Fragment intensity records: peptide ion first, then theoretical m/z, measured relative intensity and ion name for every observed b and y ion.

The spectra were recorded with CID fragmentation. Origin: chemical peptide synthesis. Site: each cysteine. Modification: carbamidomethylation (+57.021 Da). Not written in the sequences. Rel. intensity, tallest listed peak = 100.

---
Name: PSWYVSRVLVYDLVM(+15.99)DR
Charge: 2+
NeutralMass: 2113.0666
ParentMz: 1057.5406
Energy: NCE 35
ms2:
  371.171: 0.3  # b3
  437.181: 0.7  # y3
  488.256: 0.6  # b8^2
  534.235: 1.2  # b4
  536.250: 0.3  # y4
  544.798: 0.4  # b9^2
  570.292: 1.0  # y9^2
  594.332: 0.9  # b10^2
  633.303: 1.7  # b5
  649.334: 28.3  # y5
  720.335: 0.4  # b6
  733.377: 1.0  # b12^2
  741.393: 1.0  # y12^2
  764.361: 2.8  # y6
  839.454: 1.9  # b14^2
  872.459: 1.3  # y14^2
  876.436: 4.3  # b7
  927.424: 5.2  # y7
  965.498: 4.1  # y15^2
  970.485: 3.1  # b16^2
  975.505: 4.0  # b8
  1026.492: 100.0  # y8
  1088.589: 4.9  # b9
  1139.577: 3.2  # y9
  1187.657: 5.9  # b10
  1238.645: 4.1  # y10
  1350.720: 5.5  # b11
  1394.746: 0.5  # y11
  1465.747: 66.3  # b12
  1578.832: 2.2  # b13
  1580.846: 0.6  # y13
  1677.900: 3.3  # b14
  1743.910: 0.1  # y14
  1824.935: 0.5  # b15
  1939.962: 13.9  # b16

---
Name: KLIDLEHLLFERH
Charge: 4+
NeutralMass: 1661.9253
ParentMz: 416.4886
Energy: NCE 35
ms2:
  147.745: 0.6  # y3^3
  156.077: 18.1  # y1
  156.593: 18.1  # y2^2
  178.139: 0.1  # b3^2
  221.114: 0.8  # y3^2
  234.462: 0.1  # y5^3
  242.186: 1.5  # b2
  292.194: 0.1  # b5^2
  294.648: 6.1  # y4^2
  312.178: 6.1  # y2
  317.843: 27.0  # y7^3
  321.527: 0.3  # b8^3
  351.190: 6.0  # y5^2
  355.270: 6.6  # b3
  359.222: 0.5  # b9^3
  360.858: 2.2  # y8^3
  398.552: 100.0  # y9^3
  407.732: 54.4  # y6^2
  408.245: 54.4  # b10^3
  425.245: 3.6  # b7^2
  436.895: 4.5  # y10^3
  441.220: 10.8  # y3
  451.259: 1.1  # b11^3
  470.297: 15.3  # b4
  474.589: 36.5  # y11^3
  476.262: 27.4  # y7^2
  481.787: 5.7  # b8^2
  512.284: 31.3  # y12^3
  538.329: 8.3  # b9^2
  540.783: 12.7  # y8^2
  583.381: 4.4  # b5
  588.289: 11.1  # y4
  597.325: 20.4  # y9^2
  611.863: 2.1  # b10^2
  654.838: 52.9  # y10^2
  676.385: 3.4  # b11^2
  701.373: 5.3  # y5
  711.380: 12.8  # y11^2
  712.424: 4.9  # b6
  754.435: 0.1  # b12^2
  814.457: 1.4  # y6
  849.483: 0.8  # b7
  951.516: 0.3  # y7
  962.567: 0.2  # b8

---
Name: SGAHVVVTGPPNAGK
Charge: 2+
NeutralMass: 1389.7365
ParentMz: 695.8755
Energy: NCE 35
ms2:
  204.134: 0.8  # y2
  216.098: 0.1  # b3
  275.171: 1.5  # y3
  353.157: 17.4  # b4
  371.198: 0.1  # y8^2
  376.208: 0.2  # b8^2
  389.214: 1.5  # y4
  452.225: 47.7  # b5
  453.246: 8.0  # b10^2
  470.267: 0.1  # y10^2
  486.267: 2.8  # y5
  501.772: 0.3  # b11^2
  519.801: 0.1  # y11^2
  551.294: 37.5  # b6
  583.320: 34.4  # y6
  588.330: 25.4  # y12^2
  594.312: 3.0  # b13^2
  622.823: 6.8  # b14^2
  623.849: 4.3  # y13^2
  640.341: 43.8  # y7
  650.362: 31.9  # b7
  652.359: 2.8  # y14^2
  741.389: 49.0  # y8
  751.410: 21.6  # b8
  808.431: 18.6  # b9
  840.457: 55.8  # y9
  905.484: 2.4  # b10
  939.526: 100.0  # y10
  1002.537: 0.7  # b11
  1038.594: 29.9  # y11
  1116.580: 2.1  # b12
  1175.653: 0.9  # y12
  1187.617: 5.6  # b13
  1244.638: 2.8  # b14
  1246.690: 0.1  # y13
  1303.712: 0.1  # y14

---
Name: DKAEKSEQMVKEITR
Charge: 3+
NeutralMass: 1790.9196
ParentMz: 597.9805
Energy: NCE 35
ms2:
  175.119: 5.9  # y1
  195.129: 1.9  # y3^2
  244.129: 6.4  # b2
  276.167: 3.2  # y2
  315.166: 4.1  # b3
  323.698: 4.1  # y5^2
  330.172: 1.6  # b6^2
  373.232: 4.0  # y6^2
  389.251: 6.1  # y3
  438.752: 2.5  # y7^2
  444.209: 5.5  # b4
  518.293: 25.4  # y4
  524.242: 9.1  # b9^2
  572.304: 23.6  # b5
  573.777: 22.7  # b10^2
  610.819: 5.7  # y10^2
  637.824: 6.8  # b11^2
  646.388: 23.8  # y5
  659.336: 5.0  # b6
  674.866: 29.3  # y11^2
  702.345: 6.8  # b12^2
  739.388: 19.5  # y12^2
  745.457: 13.5  # y6
  758.887: 8.3  # b13^2
  774.906: 100.0  # y13^2
  788.378: 7.3  # b7
  809.411: 11.8  # b14^2
  876.497: 4.8  # y7
  916.437: 2.9  # b8
  1004.556: 1.4  # y8
  1047.478: 1.6  # b9
  1133.598: 0.9  # y9
  1146.546: 2.0  # b10
  1220.630: 1.1  # y10
  1274.641: 0.4  # b11

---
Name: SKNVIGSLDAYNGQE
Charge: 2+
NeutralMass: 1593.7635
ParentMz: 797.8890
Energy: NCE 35
ms2:
  276.119: 5.3  # y2
  330.177: 1.3  # b3
  333.140: 4.2  # y3
  429.246: 18.0  # b4
  447.183: 19.3  # y4
  493.269: 0.2  # b10^2
  542.330: 71.4  # b5
  599.351: 15.1  # b6
  610.247: 27.7  # y5
  681.284: 18.6  # y6
  686.383: 18.6  # b7
  724.362: 45.0  # b14^2
  754.373: 1.2  # y14^2
  799.467: 0.2  # b8
  909.395: 20.3  # y8
  914.494: 27.6  # b9
  985.531: 35.0  # b10
  996.427: 11.9  # y9
  1053.448: 100.0  # y10
  1148.595: 54.5  # b11
  1166.532: 37.7  # y11
  1262.638: 21.3  # b12
  1265.601: 3.3  # y12
  1319.659: 6.7  # b13
  1379.644: 7.9  # y13
  1447.718: 1.1  # b14

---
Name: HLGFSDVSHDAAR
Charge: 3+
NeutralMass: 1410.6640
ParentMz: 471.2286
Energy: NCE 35
ms2:
  159.100: 0.4  # y3^2
  175.119: 5.2  # y1
  246.156: 2.4  # y2
  251.150: 80.6  # b2
  271.640: 0.6  # b5^2
  285.143: 50.7  # y5^2
  308.172: 1.7  # b3
  317.193: 22.9  # y3
  328.659: 37.6  # y6^2
  329.153: 37.6  # b6^2
  378.193: 100.0  # y7^2
  378.687: 100.0  # b7^2
  422.203: 8.4  # b8^2
  432.220: 42.7  # y4
  435.707: 7.8  # y8^2
  455.240: 5.8  # b4
  479.223: 17.7  # y9^2
  490.733: 6.8  # b9^2
  542.272: 2.1  # b5
  548.246: 21.9  # b10^2
  552.757: 16.2  # y10^2
  569.279: 37.2  # y5
  583.765: 5.0  # b11^2
  619.283: 8.3  # b12^2
  637.810: 66.2  # y12^2
  656.311: 44.7  # y6
  657.299: 81.9  # b6
  755.379: 6.6  # y7
  756.367: 21.6  # b7
  843.400: 12.9  # b8
  870.406: 2.8  # y8
  957.438: 4.7  # y9
  980.458: 0.2  # b9
  1104.507: 0.1  # y10
  1161.528: 0.3  # y11

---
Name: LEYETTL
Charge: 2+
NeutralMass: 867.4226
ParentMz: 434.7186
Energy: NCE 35
ms2:
  132.102: 20.0  # y1
  233.150: 17.2  # y2
  243.134: 97.3  # b2
  334.197: 41.5  # y3
  406.197: 100.0  # b3
  463.240: 9.6  # y4
  535.240: 52.0  # b4
  626.303: 34.9  # y5
  636.288: 12.9  # b5
  737.335: 76.7  # b6
  755.346: 8.1  # y6

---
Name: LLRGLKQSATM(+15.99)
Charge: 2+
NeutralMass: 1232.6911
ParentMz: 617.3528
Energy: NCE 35
ms2:
  227.175: 3.3  # b2
  267.101: 24.7  # y2
  277.195: 3.7  # b5^2
  338.138: 4.1  # y3
  341.165: 4.3  # y6^2
  341.242: 4.3  # b6^2
  383.277: 19.4  # b3
  405.271: 5.2  # b7^2
  425.170: 8.6  # y4
  426.218: 5.4  # y8^2
  440.298: 7.0  # b4
  448.787: 6.4  # b8^2
  484.306: 20.8  # b9^2
  504.269: 10.5  # y9^2
  534.830: 100.0  # b10^2
  553.229: 79.9  # y5
  553.382: 79.9  # b5
  560.811: 14.6  # y10^2
  681.324: 67.0  # y6
  681.477: 67.0  # b6
  794.408: 5.1  # y7
  809.536: 45.0  # b7
  851.429: 12.7  # y8
  896.568: 14.2  # b8
  967.605: 53.7  # b9
  1007.530: 4.6  # y9
  1068.652: 22.5  # b10
  1120.614: 0.2  # y10

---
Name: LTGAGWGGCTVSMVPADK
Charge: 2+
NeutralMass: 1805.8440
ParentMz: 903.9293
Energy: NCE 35
ms2:
  262.140: 2.4  # y2
  272.160: 0.4  # b3
  333.177: 2.4  # y3
  343.198: 2.0  # b4
  400.219: 1.2  # b5
  430.230: 100.0  # y4
  474.247: 0.6  # y9^2
  529.298: 16.6  # y5
  554.262: 0.4  # y10^2
  582.773: 0.6  # y11^2
  586.298: 8.2  # b6
  611.284: 0.2  # y12^2
  643.320: 5.7  # b7
  660.339: 7.2  # y6
  700.341: 1.9  # b8
  704.323: 2.8  # y13^2
  732.834: 5.2  # y14^2
  747.371: 38.7  # y7
  846.439: 7.6  # y8
  847.387: 8.9  # y17^2
  860.372: 3.2  # b9
  947.487: 9.7  # y9
  961.420: 1.9  # b10
  1060.488: 11.9  # b11
  1107.517: 6.3  # y10
  1147.520: 3.4  # b12
  1164.539: 20.1  # y11
  1221.560: 58.8  # y12
  1278.561: 8.8  # b13
  1377.629: 57.0  # b14
  1407.640: 9.5  # y13
  1464.661: 11.1  # y14
  1474.682: 1.1  # b15
  1535.698: 0.4  # y15
  1545.719: 1.5  # b16
  1592.720: 1.6  # y16
  1660.746: 2.7  # b17
  1693.767: 0.1  # y17

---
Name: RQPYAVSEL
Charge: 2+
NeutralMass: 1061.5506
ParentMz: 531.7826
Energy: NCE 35
ms2:
  261.145: 4.5  # y2
  273.145: 0.1  # b4^2
  285.167: 10.8  # b2
  348.177: 35.4  # y3
  358.198: 4.3  # b6^2
  382.220: 4.3  # b3
  401.714: 4.7  # b7^2
  447.245: 10.3  # y4
  466.235: 100.0  # b8^2
  518.282: 6.2  # y5
  545.283: 6.4  # b4
  616.320: 13.1  # b5
  681.345: 0.1  # y6
  715.389: 67.1  # b6
  778.398: 7.8  # y7
  802.421: 18.1  # b7
  931.463: 16.3  # b8

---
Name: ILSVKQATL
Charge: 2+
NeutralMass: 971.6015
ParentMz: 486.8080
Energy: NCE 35
ms2:
  227.175: 38.9  # b2
  233.150: 10.8  # y2
  271.189: 3.2  # b5^2
  304.187: 1.9  # y3
  314.207: 10.8  # b3
  330.208: 1.1  # y6^2
  335.218: 2.3  # b6^2
  413.276: 13.7  # b4
  421.261: 100.0  # b8^2
  430.266: 40.3  # y8^2
  432.245: 6.6  # y4
  541.371: 3.1  # b5
  560.340: 10.9  # y5
  659.409: 9.2  # y6
  669.429: 3.4  # b6
  740.466: 12.8  # b7
  746.441: 97.9  # y7
  841.514: 24.7  # b8
  859.525: 3.5  # y8

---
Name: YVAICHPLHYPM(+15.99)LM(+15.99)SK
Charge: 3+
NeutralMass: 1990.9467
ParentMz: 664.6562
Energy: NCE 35
ms2:
  191.094: 0.2  # y3^2
  234.145: 0.6  # y2
  263.139: 6.2  # b2
  321.153: 0.1  # y5^2
  334.176: 3.4  # b3
  369.680: 1.5  # y6^2
  381.180: 0.2  # y3
  421.205: 1.0  # b7^2
  447.260: 1.5  # b4
  451.212: 1.9  # y7^2
  494.264: 1.0  # y4
  546.276: 4.4  # b9^2
  576.283: 2.5  # y9^2
  607.291: 1.7  # b5
  624.809: 5.9  # y10^2
  627.808: 8.0  # b10^2
  641.300: 1.1  # y5
  676.334: 0.5  # b11^2
  693.339: 4.7  # y11^2
  738.352: 5.7  # y6
  744.350: 1.7  # b6
  749.852: 0.6  # b12^2
  773.354: 17.8  # y12^2
  806.394: 0.7  # b13^2
  829.896: 15.2  # y13^2
  841.403: 1.6  # b7
  865.415: 100.0  # y14^2
  879.912: 0.3  # b14^2
  901.416: 2.7  # y7
  914.949: 1.9  # y15^2
  923.428: 0.4  # b15^2
  954.487: 1.3  # b8
  1038.475: 0.7  # y8
  1091.546: 0.5  # b9
  1151.559: 0.5  # y9
  1248.612: 0.6  # y10
  1254.609: 0.3  # b10
  1385.670: 0.1  # y11